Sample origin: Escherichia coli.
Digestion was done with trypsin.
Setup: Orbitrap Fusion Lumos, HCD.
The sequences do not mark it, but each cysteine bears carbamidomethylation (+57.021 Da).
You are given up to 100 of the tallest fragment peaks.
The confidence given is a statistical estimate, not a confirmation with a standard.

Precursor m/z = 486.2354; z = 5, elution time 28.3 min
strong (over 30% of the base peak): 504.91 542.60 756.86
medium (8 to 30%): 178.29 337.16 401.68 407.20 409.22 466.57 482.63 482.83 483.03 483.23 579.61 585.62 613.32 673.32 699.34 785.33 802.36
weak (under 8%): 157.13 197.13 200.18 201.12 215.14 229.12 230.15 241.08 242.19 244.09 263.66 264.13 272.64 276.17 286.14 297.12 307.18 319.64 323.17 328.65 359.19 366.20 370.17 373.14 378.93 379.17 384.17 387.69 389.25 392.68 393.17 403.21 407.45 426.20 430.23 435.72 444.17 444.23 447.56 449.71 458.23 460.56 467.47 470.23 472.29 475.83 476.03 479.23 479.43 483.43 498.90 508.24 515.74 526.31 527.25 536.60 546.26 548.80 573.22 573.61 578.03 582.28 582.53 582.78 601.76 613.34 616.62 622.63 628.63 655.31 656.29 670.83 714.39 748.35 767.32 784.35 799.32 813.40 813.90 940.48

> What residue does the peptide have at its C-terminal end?
Arginine [R].

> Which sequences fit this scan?
TKEANEEIDGDERPETSHLTR, 0.99

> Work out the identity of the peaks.
- internal LT-H2O, 197.13
- internal ID-CO, 201.12
- internal LT, 215.14
- internal ID, 229.12
- b2+, 230.15
- internal NE, 244.09
- y4++, 263.66
- b5-NH3++, 264.13
- b5++, 272.64
- y2+, 276.17
- internal IDG, 286.14
- y5++, 307.18
- b6-NH3++, 328.65
- b6++, 337.16
- b3+, 359.19
- y9+++, 366.20
- internal NEE, 373.14
- y3+, 389.25
- b7-H2O++, 392.68
- b7-NH3++, 393.17
- b7++, 401.68
- y10+++, 409.22
- b4+, 430.23
- internal EANE, 444.17
- y11+++, 447.56
- b8-NH3++, 449.71
- b8++, 458.23
- y12+++, 466.57
- parent-H2O^5, 482.63
- parent-NH3^5, 482.83
- parent-NH3^5 13C, 483.03
- parent-NH3^5 13C2, 483.23
- parent-NH3^5 13C3, 483.43
- y13+++, 504.91
- b9++, 515.74
- y4+, 526.31
- b5-NH3+, 527.25
- y14+++, 542.60
- y9++, 548.80
- y15+++, 585.62
- b11++, 601.76
- y10++, 613.32
- y5+, 613.34
- y16+++, 628.63
- b6-H2O+, 655.31
- b6-NH3+, 656.29
- y11++, 670.83
- b6+, 673.32
- y12++, 699.34
- y6+, 714.39
- y13-NH3++, 748.35
- y13++, 756.86
- b7-H2O+, 784.35
- b7-NH3+, 785.33
- b7+, 802.36
- y14++, 813.40
- y14++ 13C, 813.90
- y8+, 940.48

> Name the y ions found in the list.
y2, y3, y4, y5, y6, y8, y9, y10, y11, y12, y13, y14, y15 and y16.

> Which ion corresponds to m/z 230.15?
What appears at m/z 230.15 is b2+, namely the first 2 residues (TK), charge 1+.